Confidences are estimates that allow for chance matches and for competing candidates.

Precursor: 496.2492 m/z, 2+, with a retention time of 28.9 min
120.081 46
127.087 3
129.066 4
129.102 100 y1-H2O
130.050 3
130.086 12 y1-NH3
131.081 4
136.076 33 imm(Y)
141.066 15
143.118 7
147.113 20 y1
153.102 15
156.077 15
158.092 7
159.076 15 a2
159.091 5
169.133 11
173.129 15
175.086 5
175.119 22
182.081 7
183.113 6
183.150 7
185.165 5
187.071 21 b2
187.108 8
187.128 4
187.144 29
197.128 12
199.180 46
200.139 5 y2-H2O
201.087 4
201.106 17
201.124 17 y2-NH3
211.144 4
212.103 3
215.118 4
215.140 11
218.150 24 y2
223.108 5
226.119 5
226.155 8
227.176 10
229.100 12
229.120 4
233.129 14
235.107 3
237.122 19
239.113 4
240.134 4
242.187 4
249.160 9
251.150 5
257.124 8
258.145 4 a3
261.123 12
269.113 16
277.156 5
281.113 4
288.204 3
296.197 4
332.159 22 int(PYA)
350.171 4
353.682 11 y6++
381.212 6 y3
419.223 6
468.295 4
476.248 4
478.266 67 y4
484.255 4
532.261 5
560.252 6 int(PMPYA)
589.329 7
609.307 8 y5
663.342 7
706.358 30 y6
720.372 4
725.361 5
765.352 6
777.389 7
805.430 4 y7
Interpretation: ADVPMPYAK (0.99)
Protein match: Pyruvate dehydrogenase E1 component subunit beta, mitochondrial (Pdhb, Q9D051)
Residues: 328-336

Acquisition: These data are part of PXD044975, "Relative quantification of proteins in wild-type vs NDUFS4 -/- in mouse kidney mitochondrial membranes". The sample analysed here came from Mus musculus. Sample conditions: material: kidney mitochondrial membranes; genotype: Ndufs4 knockout (-/-); health: Leigh syndrome model; time: age 4-5 weeks. Cleaved with trypsin. Spectra were recorded on Q Exactive HF using HCD fragmentation.